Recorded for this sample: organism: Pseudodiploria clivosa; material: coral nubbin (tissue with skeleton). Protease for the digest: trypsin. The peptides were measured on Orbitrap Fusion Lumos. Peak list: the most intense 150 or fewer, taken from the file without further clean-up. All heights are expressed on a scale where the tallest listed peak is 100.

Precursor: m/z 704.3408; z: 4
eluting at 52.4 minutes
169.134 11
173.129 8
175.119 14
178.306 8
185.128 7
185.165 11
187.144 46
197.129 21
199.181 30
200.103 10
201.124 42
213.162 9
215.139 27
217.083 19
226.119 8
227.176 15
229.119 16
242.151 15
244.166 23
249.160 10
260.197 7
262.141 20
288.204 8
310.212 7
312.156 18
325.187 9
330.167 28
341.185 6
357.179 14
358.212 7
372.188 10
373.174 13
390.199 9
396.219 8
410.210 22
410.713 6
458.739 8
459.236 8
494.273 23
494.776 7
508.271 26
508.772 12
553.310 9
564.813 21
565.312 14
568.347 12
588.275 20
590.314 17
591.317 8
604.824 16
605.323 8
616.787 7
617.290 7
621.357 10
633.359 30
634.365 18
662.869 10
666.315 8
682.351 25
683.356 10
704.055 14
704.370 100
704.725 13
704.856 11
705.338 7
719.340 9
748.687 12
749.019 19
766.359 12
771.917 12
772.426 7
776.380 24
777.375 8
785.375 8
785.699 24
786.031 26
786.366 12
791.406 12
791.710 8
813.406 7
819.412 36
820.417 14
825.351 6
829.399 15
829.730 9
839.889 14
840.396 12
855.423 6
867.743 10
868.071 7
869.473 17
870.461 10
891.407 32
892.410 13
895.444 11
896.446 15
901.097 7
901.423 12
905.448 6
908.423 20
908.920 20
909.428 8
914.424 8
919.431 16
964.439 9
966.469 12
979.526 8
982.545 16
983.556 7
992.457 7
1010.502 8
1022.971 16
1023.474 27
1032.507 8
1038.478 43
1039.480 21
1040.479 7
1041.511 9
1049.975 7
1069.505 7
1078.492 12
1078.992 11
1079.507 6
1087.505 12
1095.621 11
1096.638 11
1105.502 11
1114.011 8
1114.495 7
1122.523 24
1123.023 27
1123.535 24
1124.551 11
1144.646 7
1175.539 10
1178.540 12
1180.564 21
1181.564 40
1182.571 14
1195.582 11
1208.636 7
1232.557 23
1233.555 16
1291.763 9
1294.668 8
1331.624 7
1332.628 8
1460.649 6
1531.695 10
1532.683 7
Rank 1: ITDLQAQTQHFAEVGHFDADSLQDK
Estimated probability: 99%
Modifications: none
Elemental formula: C122H184N34O43
Calculated mass: 2813.3257 Da
Mass error: +3.0 ppm
Share of listed intensity explained: 34%
Cleavages seen: 18 of 24
Neutral mass: 2813.334 Da
Order taken from the database: L4-Q5, A6-Q7, T8-Q9, A19-D20, S21-L22, D24-K25
Fragment ions: 187.144 (a2), 1038.478 (y9), 891.407 (y8), 330.167 (b3), 1123.023 (y20++ isotope), 215.139 (b2), 1023.474 (y18++ isotope), 776.380 (y7), 1122.523 (y20++), 1232.557 (y11), 197.129 (b2-H2O), 1039.480 (y9 isotope), 908.423 (y16++), 588.275 (y10++), 262.141 (y2), 908.920 (y16++ isotope), 749.019 (y20+++ isotope), 312.156 (b3-H2O), 590.314 (y5), 1233.555 (y11 isotope), 1022.971 (y18++), 839.889 (y15++), 357.179 (int DLQ), 373.174 (y3-NH3), 892.410 (y8 isotope), 766.359 (y14++), 1078.492 (y19-NH3++), 748.687 (y20+++), 840.396 (y15++ isotope), 1078.992 (y19-NH3++ isotope), 372.188 (y3-H2O), 1531.695 (y14), 1175.539 (y10), 390.199 (y3), 666.315 (y12++), 909.428 (y16++ 2nd isotope), 1114.011 (y20-NH3++), 1332.628 (y12 isotope), 591.317 (y5 isotope), 901.097 (y24+++), 1040.479 (y9 2nd isotope), 1331.624 (y12), 616.787 (y11++), 617.290 (y11++ isotope), 1460.649 (y13)